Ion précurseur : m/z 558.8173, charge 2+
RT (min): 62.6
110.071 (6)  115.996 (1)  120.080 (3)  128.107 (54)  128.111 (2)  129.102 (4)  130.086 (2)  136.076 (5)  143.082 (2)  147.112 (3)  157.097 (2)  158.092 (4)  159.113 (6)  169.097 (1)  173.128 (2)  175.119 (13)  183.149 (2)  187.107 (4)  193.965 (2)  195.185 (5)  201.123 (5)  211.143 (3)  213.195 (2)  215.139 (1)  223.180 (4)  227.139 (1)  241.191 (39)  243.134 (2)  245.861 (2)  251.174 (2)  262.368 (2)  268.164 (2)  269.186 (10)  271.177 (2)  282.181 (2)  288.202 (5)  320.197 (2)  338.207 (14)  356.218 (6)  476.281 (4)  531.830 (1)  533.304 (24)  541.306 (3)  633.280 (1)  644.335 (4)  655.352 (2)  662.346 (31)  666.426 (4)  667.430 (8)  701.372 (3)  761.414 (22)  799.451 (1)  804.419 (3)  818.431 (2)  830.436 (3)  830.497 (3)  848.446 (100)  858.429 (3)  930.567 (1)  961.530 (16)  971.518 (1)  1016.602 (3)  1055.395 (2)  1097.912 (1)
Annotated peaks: y1 175.12 | y2 288.20 | y4 476.28 | y5 533.30 | y6 662.35 | y7 761.41 | y8 848.45 | y9 961.53 | b2 269.19 | b3 356.22 | y1-NH3 158.09 | y2-NH3 271.18 | y6-H2O 644.34 | y8-H2O 830.44 | b2-H2O 251.17 | b3-H2O 338.21 | a1 128.11 | a2 241.19 | int SV-CO 159.11 | int SV-H2O 169.10 | int LS-CO 173.13 | int SV 187.11 | int LS 201.12 | int TL 215.14
Best candidate: (ac)-LLSVEGSTLR
Probability: 0.99
PTMs: acetylation on the N-terminus | Elemental formula: C48H85N13O17 | Monoisotopic mass: 1115.6186 Da | Mass error: +1.3 ppm | Share of listed intensity explained: 78% | From protein: Unconventional myosin-Ic (MYO1C, O00159) | Species: Homo sapiens | Neutral mass: 1115.620 Da

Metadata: The sample originates from Homo sapiens. Sample conditions: clinical group: histologically normal; time: adult; material: testis; extract: SDS-PAGE gel protein fractionation; method: gel fractionation, LTQ Orbitrap Elite; fraction: 07. Proteins were subjected to digestion with trypsin. The spectra were recorded with HCD fragmentation.